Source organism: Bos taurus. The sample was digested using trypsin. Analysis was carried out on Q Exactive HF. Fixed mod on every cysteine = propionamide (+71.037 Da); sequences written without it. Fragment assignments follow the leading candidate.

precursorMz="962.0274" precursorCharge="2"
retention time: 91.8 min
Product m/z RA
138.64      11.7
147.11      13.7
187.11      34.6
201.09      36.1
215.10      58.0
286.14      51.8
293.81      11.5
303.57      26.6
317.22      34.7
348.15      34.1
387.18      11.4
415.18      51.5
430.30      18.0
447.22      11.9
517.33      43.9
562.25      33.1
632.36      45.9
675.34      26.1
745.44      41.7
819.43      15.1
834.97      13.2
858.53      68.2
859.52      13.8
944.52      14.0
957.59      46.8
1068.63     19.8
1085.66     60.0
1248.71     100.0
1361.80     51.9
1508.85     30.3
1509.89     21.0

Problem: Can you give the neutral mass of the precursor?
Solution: Computed: 1922.040 Da. Method: (m/z − 1.00728) × 2.

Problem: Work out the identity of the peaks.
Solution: 147.11 [y1 +K]; 317.22 [y3 +GL]; 430.30 [y4 +I]; 517.33 [y5 +S]; 632.36 [y6 +D]; 745.44 [y7 +L]; 858.53 [y8 +L]; 957.59 [y9 +V]; 1085.66 [y10 +Q]; 1248.71 [y11 +Y]; 1361.80 [y12 +L]; 1508.85 [y13 +F]; 215.10 [b2 +DV]; 286.14 [b3 +A]; 415.18 [b4 +E]; 562.25 [b5 +F]; 675.34 [b6 +L]; 1068.63 [y10-NH3]; 187.11 [a2]; 201.09 [internal-AE]; 348.15 [internal-AEF]

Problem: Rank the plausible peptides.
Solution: DVAEFLYQVLLDSIGLK (confidence 99%)

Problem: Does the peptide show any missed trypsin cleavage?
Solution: None present.

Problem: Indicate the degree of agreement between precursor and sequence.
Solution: Taking 962.0273 as the calculated m/z, the error equals +0.1 ppm.